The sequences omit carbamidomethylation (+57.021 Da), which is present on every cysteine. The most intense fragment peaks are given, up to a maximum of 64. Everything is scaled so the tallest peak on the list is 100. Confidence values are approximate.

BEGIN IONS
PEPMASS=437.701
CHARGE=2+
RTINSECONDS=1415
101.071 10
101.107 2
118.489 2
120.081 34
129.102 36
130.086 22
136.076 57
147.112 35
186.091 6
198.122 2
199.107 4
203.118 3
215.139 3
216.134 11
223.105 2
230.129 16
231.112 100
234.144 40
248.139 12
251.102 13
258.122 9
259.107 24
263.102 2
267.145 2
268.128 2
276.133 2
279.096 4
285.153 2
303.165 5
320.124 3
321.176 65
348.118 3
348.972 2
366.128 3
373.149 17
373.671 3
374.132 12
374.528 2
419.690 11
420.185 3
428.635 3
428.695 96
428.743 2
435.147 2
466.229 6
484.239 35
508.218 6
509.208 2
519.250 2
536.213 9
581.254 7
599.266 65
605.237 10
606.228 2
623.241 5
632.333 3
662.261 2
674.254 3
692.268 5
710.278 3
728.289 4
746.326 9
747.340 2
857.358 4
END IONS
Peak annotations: 147.112 (y1 +K) | 234.144 (y2 +S) | 321.176 (y3 +S) | 484.239 (y4 +Y) | 599.266 (y5 +D) | 373.671 (y6(2+) +F) | 276.133 (b2 +QF) | 728.289 (b6) | 129.102 (y1-H2O) | 130.086 (y1-NH3) | 216.134 (y2-H2O) | 303.165 (y3-H2O) | 466.229 (y4-H2O) | 581.254 (y5-H2O) | 258.122 (b2-H2O) | 259.107 (b2-NH3) | 373.149 (b3-H2O) | 374.132 (b3-NH3) | 536.213 (b4-H2O) | 623.241 (b5-H2O) | 710.278 (b6-H2O) | 101.071 (a1) | 248.139 (a2) | 428.695 (precursor-H2O(2+)) | 223.105 (internal-YS-CO) | 251.102 (internal-YS) | 263.102 (internal-FD) | 279.096 (internal-DY) | 348.118 (internal-DYS-H2O) | 366.128 (internal-DYS) | 101.107 (K immonium) | 120.081 (F immonium) | 136.076 (Y immonium)
Possible identities:
- QFDYSSK	0.99
Calculated monoisotopic mass: 873.3868 Da
Matched intensity: 75%
Cleavages seen: 6 of 6
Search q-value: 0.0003
Protein: Glycine cleavage system P protein (AXG93_1062s1130, A0A176W5Y8)
Protein positions: 275-281
Protein's organism: Marchantia polymorpha
Measured neutral mass: 873.387 Da
Order not fixed by the main ion series: none

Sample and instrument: The biological material was derived from Marchantia polymorpha. Enzyme: trypsin. How were the spectra acquired? On Q Exactive Plus, using HCD.